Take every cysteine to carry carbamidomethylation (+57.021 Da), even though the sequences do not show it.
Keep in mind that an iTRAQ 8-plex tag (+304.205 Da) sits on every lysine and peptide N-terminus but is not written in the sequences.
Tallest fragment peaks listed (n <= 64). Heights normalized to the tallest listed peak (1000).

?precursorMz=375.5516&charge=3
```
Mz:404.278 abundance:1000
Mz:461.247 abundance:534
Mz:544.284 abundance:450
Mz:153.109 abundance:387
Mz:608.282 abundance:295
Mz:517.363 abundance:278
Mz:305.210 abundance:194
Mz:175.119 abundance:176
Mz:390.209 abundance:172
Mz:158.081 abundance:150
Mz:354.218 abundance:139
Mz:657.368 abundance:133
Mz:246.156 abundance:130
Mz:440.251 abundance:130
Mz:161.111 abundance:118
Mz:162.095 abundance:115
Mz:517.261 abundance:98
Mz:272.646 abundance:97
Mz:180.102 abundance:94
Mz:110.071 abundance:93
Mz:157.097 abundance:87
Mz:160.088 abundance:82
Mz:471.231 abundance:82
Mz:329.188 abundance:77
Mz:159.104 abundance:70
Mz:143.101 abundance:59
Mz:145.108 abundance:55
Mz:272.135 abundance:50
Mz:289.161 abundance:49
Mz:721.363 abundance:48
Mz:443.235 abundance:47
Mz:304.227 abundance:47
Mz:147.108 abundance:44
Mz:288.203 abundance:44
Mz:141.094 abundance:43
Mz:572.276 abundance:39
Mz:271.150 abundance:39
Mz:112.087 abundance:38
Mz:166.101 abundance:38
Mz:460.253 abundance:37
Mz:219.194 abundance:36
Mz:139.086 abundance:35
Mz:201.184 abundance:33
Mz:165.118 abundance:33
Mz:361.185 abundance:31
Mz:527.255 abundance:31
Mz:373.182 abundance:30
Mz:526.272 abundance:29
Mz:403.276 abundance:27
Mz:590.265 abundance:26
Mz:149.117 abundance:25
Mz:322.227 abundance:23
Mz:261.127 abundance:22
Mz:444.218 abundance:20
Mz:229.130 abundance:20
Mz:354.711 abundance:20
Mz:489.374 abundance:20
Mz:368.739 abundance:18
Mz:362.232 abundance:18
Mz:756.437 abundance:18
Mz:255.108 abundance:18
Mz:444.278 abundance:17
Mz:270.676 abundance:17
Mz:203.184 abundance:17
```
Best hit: VIM(ox)ATNR
Confidence: 50%
Competing matches: VLM(ox)ATNR (50%)
Mass alone cannot separate the I and L versions.
Precursor neutral mass: 1123.633 Da
Fragment matches, assuming the first: imm R-NH3 112.087; y1 175.119; int. IM(ox) 261.127; y2-H2O 271.150; y2-NH3 272.135; y2 289.161; whole tag 305.210; y6-CH4SO^2+ 329.188; precursor-CH4SO^3+ 354.218; y6^2+ 361.185; y3-NH3 373.182; y3 390.209; b1 404.278; y4-H2O 443.235; y4-NH3 444.218; y4 461.247; a2 489.374; b2 517.363; y5-CH4SO 544.284; y5-H2O 590.265; y5 608.282; y6-CH4SO 657.368; y6 721.363

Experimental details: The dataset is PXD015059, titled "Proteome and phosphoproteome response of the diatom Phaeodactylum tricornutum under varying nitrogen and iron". Taxon: Phaeodactylum tricornutum. Experimental condition: material: cells. Cleaved with trypsin. Instrument | LTQ Orbitrap Velos.